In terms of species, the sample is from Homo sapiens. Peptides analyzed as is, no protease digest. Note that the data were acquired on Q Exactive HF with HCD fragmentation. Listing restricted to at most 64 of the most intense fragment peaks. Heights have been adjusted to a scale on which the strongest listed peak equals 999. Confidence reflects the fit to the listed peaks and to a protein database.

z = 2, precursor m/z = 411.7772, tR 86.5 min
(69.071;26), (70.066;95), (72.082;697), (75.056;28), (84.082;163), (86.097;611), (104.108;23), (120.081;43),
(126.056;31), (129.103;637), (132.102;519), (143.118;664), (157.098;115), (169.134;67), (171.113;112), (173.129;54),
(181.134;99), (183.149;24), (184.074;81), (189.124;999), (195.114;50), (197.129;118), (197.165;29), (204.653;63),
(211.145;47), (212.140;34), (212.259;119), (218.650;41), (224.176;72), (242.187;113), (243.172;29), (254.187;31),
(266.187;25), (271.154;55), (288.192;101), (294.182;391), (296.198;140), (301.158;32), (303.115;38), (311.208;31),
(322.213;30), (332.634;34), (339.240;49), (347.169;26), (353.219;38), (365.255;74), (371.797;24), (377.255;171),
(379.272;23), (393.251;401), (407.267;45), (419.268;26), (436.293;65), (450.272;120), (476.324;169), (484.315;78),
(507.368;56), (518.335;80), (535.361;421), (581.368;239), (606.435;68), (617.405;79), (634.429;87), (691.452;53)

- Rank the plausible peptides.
  KLPPVVGI
Conf.: 99%

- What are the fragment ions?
  132.102 y_1, 189.124 y_2, 288.192 y_3, 484.315 y_5, 581.368 y_6, 242.187 b_2, 339.240 b_3, 436.293 b_4, 218.650 b_4^2, 535.361 b_5, 634.429 b_6, 691.452 b_7, 171.113 y_2-H2O, 224.176 b_2-H2O, 322.213 b_3-NH3, 419.268 b_4-NH3, 518.335 b_5-NH3, 617.405 b_6-NH3, 507.368 a_5, 606.435 a_6, 129.103 internal VG-CO, 157.098 internal VG, 169.134 internal PV-CO, 183.149 internal LP-CO, 195.114 internal PP, 197.129 internal PV, 211.145 internal LP, 294.182 internal PPV, 296.198 internal PVV, 353.219 internal PVVG, 393.251 internal PPVV, 407.267 internal LPPV, 450.272 internal PPVVG, 70.066 imm. P, 72.082 imm. V, 84.082 imm. K-NH3, 86.097 imm. L/I

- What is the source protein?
  Dual specificity tyrosine-phosphorylation-regulated kinase 3 (DYRK3, O43781), residues 554 to 561.

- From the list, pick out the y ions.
  y1, y2, y3, y5 and y6.